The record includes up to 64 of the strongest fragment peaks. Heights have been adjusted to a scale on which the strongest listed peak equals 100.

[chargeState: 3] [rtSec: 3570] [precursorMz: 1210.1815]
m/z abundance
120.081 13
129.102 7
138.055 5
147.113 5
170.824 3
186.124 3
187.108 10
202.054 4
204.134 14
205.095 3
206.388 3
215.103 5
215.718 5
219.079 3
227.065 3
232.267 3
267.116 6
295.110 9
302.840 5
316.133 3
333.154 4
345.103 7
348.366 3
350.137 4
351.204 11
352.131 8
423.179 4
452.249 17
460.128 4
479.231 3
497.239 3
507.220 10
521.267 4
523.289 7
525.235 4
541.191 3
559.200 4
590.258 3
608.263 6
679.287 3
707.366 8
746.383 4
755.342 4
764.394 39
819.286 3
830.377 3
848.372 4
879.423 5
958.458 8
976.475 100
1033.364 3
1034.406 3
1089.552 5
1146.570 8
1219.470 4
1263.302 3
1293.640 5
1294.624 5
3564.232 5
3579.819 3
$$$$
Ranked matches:
1. DVGDGDDGSQSGFSTSTDAGNFAM[Oxidation]FGIPDGPSATFGK, probable, 90%
Explained intensity: 72%
Backbone bonds with an ion: 15 of 36
Protein match: Cell wall protein, putative (AFUB_055710, B0Y3X0)
Position in protein: 129-165
Observed mass: 3627.523 Da
Residues the ladder does not order: D1-V2, G3-D6, D7-S11, G12-M24, P31-S32
Fragment assignments:
y1 147.113
y2 204.134
y3 351.204
y4 452.249
y5 523.289
y7 707.366
y8 764.394
y9 879.423
y10 976.475
y11 1089.552
y12 1146.570
y13 1293.640
b2 215.103
b6 559.200
b11 1033.364
y1-H2O 129.102
y2-H2O 186.124
y8-H2O 746.383
y10-H2O 958.458
b6-H2O 541.191
a2 187.108
internal AM[Oxidation] 219.079
internal M[Oxidation]F-CO 267.116
internal M[Oxidation]F 295.110
internal NFA 333.154
internal GDGD 345.103
internal M[Oxidation]FG 352.131
imm. F 120.081

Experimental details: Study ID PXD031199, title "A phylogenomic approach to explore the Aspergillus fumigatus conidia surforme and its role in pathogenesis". Conditions of this sample: material: conidial surface peptides (trypsin shaving); medium: potato dextrose agar. Digestion of the proteins employed trypsin. Spectra from Q Exactive HF.